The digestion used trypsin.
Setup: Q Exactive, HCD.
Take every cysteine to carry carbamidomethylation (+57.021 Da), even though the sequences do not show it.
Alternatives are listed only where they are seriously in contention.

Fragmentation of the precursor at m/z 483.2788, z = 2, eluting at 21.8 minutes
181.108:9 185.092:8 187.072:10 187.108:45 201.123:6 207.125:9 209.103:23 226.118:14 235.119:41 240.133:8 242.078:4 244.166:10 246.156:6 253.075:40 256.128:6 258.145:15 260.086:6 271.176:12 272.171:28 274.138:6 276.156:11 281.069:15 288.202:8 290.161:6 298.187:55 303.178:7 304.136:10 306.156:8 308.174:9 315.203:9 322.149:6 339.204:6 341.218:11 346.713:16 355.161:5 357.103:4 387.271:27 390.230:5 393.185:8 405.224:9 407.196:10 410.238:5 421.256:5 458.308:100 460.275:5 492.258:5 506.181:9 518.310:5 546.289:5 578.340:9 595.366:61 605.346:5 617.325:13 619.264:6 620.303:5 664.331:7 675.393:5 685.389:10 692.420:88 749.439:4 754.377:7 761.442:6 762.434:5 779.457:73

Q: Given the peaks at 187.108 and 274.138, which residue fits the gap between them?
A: The spacing of 87.030 matches serine (S), whose residue mass is 87.032.

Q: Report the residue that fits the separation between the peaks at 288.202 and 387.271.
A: The match is valine (V): gap 99.069, residue mass 99.068.

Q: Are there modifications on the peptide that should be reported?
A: Nope.

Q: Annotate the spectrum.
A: {"y2 +LR": 288.202, "y3 +V": 387.271, "y4 +A": 458.308, "y5 +H": 595.366, "y5^2": 298.187, "y6 +P": 692.420, "y6^2": 346.713, "y7 +S": 779.457, "y7^2": 390.230, "b2 +SV": 187.108, "b3 +S": 274.138, "y2-NH3": 271.176, "y5-NH3": 578.340, "y6-NH3": 675.393, "y7-H2O": 761.442, "b3-H2O": 256.128, "HA-CO internal": 181.108, "SP internal": 185.092, "PH-CO internal": 207.125, "HA internal": 209.103, "PH internal": 235.119, "PHA internal": 306.156, "HAV internal": 308.174, "SPH internal": 322.149, "SPHA internal": 393.185, "PHAV internal": 405.224, "HAVL internal": 421.256, "PHAVL internal": 518.310}

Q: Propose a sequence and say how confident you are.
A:
* SVSPHAVLR 99%